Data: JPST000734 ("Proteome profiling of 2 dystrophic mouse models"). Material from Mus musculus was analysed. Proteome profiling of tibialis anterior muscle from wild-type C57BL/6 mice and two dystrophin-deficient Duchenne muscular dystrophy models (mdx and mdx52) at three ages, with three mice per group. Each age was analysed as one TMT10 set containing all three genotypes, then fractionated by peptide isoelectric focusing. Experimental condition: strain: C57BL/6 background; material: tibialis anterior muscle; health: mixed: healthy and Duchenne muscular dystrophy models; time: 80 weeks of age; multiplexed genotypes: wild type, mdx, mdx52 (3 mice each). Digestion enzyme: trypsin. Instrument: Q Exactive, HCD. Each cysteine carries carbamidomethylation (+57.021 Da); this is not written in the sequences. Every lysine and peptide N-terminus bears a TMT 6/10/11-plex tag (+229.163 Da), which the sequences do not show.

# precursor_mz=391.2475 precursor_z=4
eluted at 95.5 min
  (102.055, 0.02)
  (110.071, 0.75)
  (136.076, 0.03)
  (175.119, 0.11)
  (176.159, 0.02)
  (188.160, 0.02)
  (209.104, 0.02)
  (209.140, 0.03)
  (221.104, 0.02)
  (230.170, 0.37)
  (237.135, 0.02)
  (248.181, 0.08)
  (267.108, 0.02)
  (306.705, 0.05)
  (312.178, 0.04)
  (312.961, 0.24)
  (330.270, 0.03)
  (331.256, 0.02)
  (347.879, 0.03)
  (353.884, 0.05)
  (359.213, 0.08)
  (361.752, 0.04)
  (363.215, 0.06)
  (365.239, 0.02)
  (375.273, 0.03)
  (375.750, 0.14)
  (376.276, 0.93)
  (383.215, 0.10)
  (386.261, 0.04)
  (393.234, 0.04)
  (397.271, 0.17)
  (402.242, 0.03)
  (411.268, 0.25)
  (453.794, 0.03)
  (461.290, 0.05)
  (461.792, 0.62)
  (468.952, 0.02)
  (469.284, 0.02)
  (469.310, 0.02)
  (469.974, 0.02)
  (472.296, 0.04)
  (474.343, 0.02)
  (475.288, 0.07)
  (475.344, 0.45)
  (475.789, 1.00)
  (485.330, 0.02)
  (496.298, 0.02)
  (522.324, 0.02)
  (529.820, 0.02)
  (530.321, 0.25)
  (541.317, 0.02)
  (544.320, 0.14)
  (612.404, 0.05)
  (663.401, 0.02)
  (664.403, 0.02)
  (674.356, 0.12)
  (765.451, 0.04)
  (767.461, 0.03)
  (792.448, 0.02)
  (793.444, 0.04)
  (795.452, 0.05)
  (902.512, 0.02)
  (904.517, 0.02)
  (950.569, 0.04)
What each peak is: 102.06 imm(E), 110.07 imm(H), 136.08 imm(Y), 209.14 HV-CO internal, 230.17 whole tag, 237.14 HV internal, 267.11 EH internal, 306.71 y3++, 363.22 b5+++, 365.24 a1, 375.75 b2++, 376.28 y1, 393.23 b1, 411.27 b3++, 475.34 y2, 475.79 b4++, 544.32 b5++, 612.40 y3, 795.45 y5-NH3, 950.57 b4
Rank 1: YKAEHVK, probability 99%
Molecular formula: C64[13C]12H123N14[15N]3O17
Theoretical neutral mass: 1560.9596 Da
Precursor mass error: +0.8 ppm
Explained intensity: 62%
Bonds covered: 6 of 6
Protein's organism: Mus musculus
Measured neutral mass: 1560.961 Da
Order not fixed by the main ion series: none